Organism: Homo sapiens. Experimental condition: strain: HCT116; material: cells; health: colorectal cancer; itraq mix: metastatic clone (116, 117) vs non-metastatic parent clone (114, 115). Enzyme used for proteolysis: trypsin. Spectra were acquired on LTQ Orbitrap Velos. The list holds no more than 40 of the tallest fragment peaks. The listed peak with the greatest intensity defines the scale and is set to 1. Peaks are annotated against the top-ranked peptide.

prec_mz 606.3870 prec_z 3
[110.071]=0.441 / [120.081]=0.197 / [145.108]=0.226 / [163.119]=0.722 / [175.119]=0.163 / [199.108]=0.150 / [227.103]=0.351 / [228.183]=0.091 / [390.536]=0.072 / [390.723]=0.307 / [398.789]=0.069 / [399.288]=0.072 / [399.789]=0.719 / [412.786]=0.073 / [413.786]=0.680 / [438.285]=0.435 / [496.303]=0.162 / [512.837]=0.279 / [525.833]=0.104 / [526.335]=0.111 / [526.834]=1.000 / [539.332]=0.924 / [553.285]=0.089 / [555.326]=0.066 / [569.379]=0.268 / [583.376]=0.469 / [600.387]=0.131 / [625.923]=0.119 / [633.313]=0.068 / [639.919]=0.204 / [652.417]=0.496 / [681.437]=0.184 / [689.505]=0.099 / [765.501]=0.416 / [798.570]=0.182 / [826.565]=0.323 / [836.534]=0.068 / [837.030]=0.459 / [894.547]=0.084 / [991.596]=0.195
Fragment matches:
  110.071 immonium H
  120.081 immonium F
  199.108 int PE-CO
  227.103 int PE
  413.786 b3^2+
  438.285 y2
  496.303 y7^2+
  526.834 b5^2+
  539.332 y3
  583.376 b6^2+
  600.387 precursor-H2O^3+
  639.919 b7^2+
  652.417 y4
  681.437 b8-H2O^2+
  689.505 b2
  765.501 y5
  798.570 a3
  826.565 b3
  894.547 y6
  991.596 y7
Sequence: (itraq4)-K(itraq4)K(itraq4)HPELITFK(itraq4)
Estimated probability: 99%
Error: -1.7 ppm
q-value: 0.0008
Organism: Homo sapiens
Neutral mass: 1816.139 Da